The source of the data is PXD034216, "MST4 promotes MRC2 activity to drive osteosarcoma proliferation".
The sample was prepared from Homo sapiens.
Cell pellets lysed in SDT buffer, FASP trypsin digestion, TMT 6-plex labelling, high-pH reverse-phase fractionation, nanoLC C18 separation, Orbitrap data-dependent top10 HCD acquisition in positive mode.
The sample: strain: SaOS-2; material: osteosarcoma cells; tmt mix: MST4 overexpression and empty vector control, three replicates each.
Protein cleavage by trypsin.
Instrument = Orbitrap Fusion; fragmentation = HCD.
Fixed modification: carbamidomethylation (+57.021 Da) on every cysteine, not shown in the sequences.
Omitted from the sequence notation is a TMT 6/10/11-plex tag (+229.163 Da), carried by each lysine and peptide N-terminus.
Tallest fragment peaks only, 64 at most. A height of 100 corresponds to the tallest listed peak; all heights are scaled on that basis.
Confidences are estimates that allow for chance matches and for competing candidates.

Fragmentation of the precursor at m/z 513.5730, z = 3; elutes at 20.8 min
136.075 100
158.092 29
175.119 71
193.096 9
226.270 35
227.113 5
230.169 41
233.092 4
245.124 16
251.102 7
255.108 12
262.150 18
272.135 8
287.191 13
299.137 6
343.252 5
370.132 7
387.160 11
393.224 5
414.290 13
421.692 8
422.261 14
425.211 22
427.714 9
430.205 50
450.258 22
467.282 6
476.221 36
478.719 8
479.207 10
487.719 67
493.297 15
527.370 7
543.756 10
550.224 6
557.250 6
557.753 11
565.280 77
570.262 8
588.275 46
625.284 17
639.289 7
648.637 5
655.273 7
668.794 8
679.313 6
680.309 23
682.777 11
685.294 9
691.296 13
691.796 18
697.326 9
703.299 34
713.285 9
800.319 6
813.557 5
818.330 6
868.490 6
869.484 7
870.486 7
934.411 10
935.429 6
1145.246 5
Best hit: GYDDRDYYSR
Probability correct: 0.99
Chemical formula: C64[13C]4H96N17[15N]O23 | Calculated mass: 1537.7000 Da | Precursor error: -1.9 ppm
Peaks accounted for:
136.075: immonium Y
158.092: y1-NH3
175.119: y1
230.169: whole tag
233.092: internal YS-H2O
245.124: y2-NH3
251.102: internal YS
262.150: y2
272.135: internal DR
287.191: b1
387.160: internal DDR
421.692: y6-NH3++
422.261: a2
425.211: y3
430.205: y6++
450.258: b2
476.221: b6++
478.719: y7-H2O++
479.207: y7-NH3++
487.719: y7++
550.224: internal YDDR
557.753: b7++
565.280: b3
570.262: y4-H2O
588.275: y4
639.289: b8++
680.309: b4
685.294: y5-H2O
703.299: y5
934.411: b6-NH3